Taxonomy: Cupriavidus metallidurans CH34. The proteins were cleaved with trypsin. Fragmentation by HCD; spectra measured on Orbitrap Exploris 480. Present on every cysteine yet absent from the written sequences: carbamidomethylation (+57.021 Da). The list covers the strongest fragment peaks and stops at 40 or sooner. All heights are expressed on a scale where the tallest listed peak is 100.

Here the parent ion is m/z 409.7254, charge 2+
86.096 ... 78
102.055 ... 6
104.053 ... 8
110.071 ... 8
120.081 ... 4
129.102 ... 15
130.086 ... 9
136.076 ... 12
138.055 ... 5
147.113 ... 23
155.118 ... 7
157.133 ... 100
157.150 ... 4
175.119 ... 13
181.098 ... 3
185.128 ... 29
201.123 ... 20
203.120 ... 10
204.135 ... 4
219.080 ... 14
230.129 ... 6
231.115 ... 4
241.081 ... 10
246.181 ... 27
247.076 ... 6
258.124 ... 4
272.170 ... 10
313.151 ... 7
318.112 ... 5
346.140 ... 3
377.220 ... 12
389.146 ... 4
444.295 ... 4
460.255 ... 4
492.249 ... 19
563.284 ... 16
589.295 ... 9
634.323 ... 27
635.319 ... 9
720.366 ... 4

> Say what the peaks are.
147.113: y1 +K, 246.181: y2 +V, 377.220: y3 +M, 492.249: y4 +N(+0.98), 563.284: y5 +A, 634.323: y6 +A, 185.128: b2 +AL, 129.102: y1-18, 130.086: y1-17, 157.133: a2, 203.120: int MV-28, 219.080: int N(+0.98)M-28, 231.115: int MV, 247.076: int N(+0.98)M, 318.112: int AN(+0.98)M, 346.140: int N(+0.98)MV, 389.146: int AAN(+0.98)M, 86.096: imm. L/I, 104.053: imm. M

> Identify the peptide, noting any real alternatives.
ALAAN(+0.98)MVK (high)

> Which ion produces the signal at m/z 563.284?
m/z 563.284, ion y5, the last 5 residues (ANMVK), charge 1+.

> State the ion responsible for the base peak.
Peak m/z 157.133 -> a2: the first 2 residues (AL), charge 1+, minus CO.

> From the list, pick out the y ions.
y1, y2, y3, y4, y5 and y6.